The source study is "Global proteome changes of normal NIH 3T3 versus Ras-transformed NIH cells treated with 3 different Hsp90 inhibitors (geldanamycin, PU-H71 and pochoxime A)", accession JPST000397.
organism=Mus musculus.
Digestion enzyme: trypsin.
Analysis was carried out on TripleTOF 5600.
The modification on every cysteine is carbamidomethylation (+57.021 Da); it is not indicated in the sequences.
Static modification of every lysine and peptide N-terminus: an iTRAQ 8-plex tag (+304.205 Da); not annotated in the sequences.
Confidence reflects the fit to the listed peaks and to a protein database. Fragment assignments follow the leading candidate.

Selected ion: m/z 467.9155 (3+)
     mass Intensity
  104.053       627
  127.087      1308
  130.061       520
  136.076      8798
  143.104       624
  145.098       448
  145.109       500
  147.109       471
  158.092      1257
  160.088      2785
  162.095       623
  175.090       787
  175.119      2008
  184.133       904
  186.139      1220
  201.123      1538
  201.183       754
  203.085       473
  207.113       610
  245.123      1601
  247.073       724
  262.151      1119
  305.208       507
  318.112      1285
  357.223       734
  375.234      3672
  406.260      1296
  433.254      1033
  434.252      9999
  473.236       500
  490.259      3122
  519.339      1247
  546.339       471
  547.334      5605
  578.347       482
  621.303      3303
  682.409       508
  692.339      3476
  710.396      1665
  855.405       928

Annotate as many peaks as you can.
104.053	imm M
136.076	imm Y
158.092	y1-NH3
175.090	internal-AM-CO
175.119	y1
201.123	internal-IS
203.085	internal-AM
245.123	y2-NH3
247.073	internal-MD
262.151	y2
318.112	internal-AMD
357.223	y3-H2O
375.234	y3
406.260	a1
434.252	b1
473.236	y4-NH3
490.259	y4
519.339	a2
547.334	b2
621.303	y5
682.409	a3
692.339	y6
710.396	b3
855.405	y7

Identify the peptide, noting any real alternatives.
ELYAMDISR
Confidence: very high
Other candidates: none close

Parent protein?
Cordon-bleu protein-like 1 (Cobll1, Q3UMF0), residues 256 to 264.

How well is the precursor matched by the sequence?
theoretical_mz=467.9165; error=-2.1 ppm.

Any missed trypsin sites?
It has none.

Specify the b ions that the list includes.
b1, b2 and b3.